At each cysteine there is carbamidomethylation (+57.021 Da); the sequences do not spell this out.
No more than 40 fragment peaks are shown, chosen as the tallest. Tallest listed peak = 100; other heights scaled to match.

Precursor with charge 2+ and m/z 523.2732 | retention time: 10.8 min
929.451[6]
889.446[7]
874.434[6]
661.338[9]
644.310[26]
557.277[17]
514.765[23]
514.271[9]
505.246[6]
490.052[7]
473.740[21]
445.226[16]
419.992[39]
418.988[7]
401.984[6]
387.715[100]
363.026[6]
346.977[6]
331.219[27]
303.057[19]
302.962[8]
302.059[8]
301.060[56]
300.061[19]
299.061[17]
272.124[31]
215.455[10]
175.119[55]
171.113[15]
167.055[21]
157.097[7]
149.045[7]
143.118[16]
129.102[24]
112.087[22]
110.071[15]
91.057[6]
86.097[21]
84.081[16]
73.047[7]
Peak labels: 175.119 = y1; 331.219 = y2; 661.338 = y6; 387.715 = y7^2; 889.446 = y8; 445.226 = y8^2; 473.740 = y9^2; 157.097 = b2; 272.124 = b3; 557.277 = y5-NH3; 644.310 = y6-NH3; 929.451 = y9-NH3; 129.102 = a2; 514.271 = prec-H2O^2; 514.765 = prec-NH3^2; 86.097 = immonium L/I; 112.087 = immonium R-NH3
Proposed peptide: VGDLSGGERR
Match probability: 99%
Precursor mass error: +0.6 ppm; Bond coverage: 6 of 9; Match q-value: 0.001; Taxon: Frankia alni

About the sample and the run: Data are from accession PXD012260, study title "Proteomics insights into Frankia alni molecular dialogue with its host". Biological source: Frankia alni ACN14a. Conditions of this sample: strain: ACN14a. The peptides come from proteins digested with trypsin. Tandem mass spectra were obtained on Q Exactive.